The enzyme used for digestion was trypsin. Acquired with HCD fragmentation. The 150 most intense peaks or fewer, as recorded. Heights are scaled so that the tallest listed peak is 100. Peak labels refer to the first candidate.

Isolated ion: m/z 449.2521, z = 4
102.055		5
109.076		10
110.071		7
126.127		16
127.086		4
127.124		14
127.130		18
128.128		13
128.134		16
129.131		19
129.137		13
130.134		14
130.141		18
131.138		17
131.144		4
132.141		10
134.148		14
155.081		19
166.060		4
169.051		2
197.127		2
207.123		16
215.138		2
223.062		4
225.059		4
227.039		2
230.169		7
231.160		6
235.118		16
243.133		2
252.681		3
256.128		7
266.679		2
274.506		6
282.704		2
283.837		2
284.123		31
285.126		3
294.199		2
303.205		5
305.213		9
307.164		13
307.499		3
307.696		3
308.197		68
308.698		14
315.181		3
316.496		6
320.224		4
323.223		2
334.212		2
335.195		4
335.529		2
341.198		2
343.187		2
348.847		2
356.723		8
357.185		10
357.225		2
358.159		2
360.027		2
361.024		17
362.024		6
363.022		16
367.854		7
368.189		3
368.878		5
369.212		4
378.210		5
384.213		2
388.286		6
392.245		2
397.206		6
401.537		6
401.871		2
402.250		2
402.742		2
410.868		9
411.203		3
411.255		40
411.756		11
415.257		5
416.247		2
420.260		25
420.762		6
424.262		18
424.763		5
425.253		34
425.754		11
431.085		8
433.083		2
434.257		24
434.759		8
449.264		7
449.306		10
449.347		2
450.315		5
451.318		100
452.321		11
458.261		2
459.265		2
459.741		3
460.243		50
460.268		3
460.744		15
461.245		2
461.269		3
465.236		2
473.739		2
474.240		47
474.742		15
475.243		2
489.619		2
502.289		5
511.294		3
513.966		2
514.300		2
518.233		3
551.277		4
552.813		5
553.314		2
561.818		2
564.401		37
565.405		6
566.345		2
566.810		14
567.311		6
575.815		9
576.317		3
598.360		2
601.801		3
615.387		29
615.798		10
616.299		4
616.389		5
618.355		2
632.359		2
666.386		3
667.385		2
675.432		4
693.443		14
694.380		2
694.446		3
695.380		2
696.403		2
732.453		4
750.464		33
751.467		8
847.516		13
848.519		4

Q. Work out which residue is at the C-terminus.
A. Lysine, i.e. K.

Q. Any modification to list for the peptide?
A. Yes, it carries a TMTpro tag on the N-terminus, phosphorylation on T3 and a TMTpro tag on K10.

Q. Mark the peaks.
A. 451.318 (y1 +K[+304.2071]); 564.401 (y2 +L); 282.704 (y2^2); 693.443 (y3 +E); 750.464 (y4 +G); 847.516 (y5 +P); 424.262 (y5^2); 231.160 (b1^2 +[+304.2071]-R); 266.679 (b2^2 +A); 357.185 (b3^2 +T[+79.9663]); 474.240 (b5^2 +PH); 316.496 (b5^3); 348.847 (b6^3 +P); 551.277 (b7^2 +G); 367.854 (b7^3); 615.798 (b8^2 +E); 410.868 (b8^3); 675.432 (y3-H2O); 732.453 (y4-H2O); 415.257 (y5-H2O^2); 618.355 (y9-H3PO4^2); 615.387 (b3-H3PO4); 308.197 (b3-H3PO4^2); 356.723 (b4-H3PO4^2); 425.253 (b5-H3PO4^2); 465.236 (b5-H2O^2); 502.289 (b7-H3PO4^2); 566.810 (b8-H3PO4^2); 127.086 (PG-CO internal); 155.081 (PG internal); 207.123 (PH-CO internal); 215.138 (EL-CO internal); 235.118 (PH internal); 243.133 (EL internal); 284.123 (PGE internal); 397.206 (PGEL internal); 518.233 (PHPGE internal); 102.055 (immonium E); 110.071 (immonium H); 305.213 (cleaved tag); 126.127 (reporter ion); 127.124 (reporter ion); 127.130 (reporter ion); 128.128 (reporter ion); 128.134 (reporter ion); 129.131 (reporter ion); 129.137 (reporter ion); 130.134 (reporter ion); 130.141 (reporter ion); 131.138 (reporter ion); 131.144 (reporter ion); 132.141 (reporter ion); 134.148 (reporter ion); 285.126 (PGE internal 13C); 308.698 (b3-H3PO4^2 13C); 357.225 (b4-H3PO4^2 13C); 368.189 (b7^3 13C); 411.203 (b8^3 13C); 424.763 (y5^2 13C); 425.754 (b5-H3PO4^2 13C); 452.321 (y1 13C); 474.742 (b5^2 13C); 475.243 (b5^2 13C2); 565.405 (y2 13C); 567.311 (b8-H3PO4^2 13C); 616.299 (b8^2 13C); 616.389 (b3-H3PO4 13C); 694.446 (y3 13C); 751.467 (y4 13C); 848.519 (y5 13C)

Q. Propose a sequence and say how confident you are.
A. {"[+304.2071]-RAT[+79.9663]PHPGELK[+304.2071]": 0.99}

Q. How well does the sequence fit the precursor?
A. By calculation the m/z is 449.2534, which means an error of -3.0 ppm.

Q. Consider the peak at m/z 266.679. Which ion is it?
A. The annotation at m/z 266.679 is b2^2, which stands for the first 2 residues (RA), charge 2+.